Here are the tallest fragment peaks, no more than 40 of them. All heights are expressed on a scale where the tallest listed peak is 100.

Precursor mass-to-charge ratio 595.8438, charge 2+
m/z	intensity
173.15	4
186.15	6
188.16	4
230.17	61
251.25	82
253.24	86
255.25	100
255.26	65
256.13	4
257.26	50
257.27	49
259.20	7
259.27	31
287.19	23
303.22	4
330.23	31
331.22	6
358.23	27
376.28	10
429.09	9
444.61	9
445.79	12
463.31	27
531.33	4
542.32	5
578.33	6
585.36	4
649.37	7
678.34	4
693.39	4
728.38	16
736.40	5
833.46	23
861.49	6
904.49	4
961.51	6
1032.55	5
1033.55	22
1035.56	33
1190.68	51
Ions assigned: y_1 376.28; y_2 463.31; y_3 578.33; y_4 649.37; y_5 736.40; y_6 833.46; y_7 904.49; b_1 287.19; b_2 358.23; b_4 542.32; b_6 728.38; a_1 259.20; a_2 330.23; prec 1190.68; int. APS 256.13; cleaved tag 230.17
Peptide call: [TMT6plex]-GAPSADSK[TMT6plex]
Assignment confidence: high
PTMs: a TMT 6/10/11-plex tag on the N-terminus and a TMT 6/10/11-plex tag on K8
Elemental formula: C45[13C]8H89N11[15N]2O17
Calculated mass: 1189.6708 Da
Precursor error: +1.8 ppm
Matched intensity: 34%
Backbone bonds with an ion: 7 of 7
Neutral mass: 1189.673 Da

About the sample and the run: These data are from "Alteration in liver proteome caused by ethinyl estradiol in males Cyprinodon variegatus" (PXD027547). Origin (species): Cyprinodon variegatus. The peptides come from proteins digested with trypsin. Mass spectrometer used: LTQ Orbitrap Elite.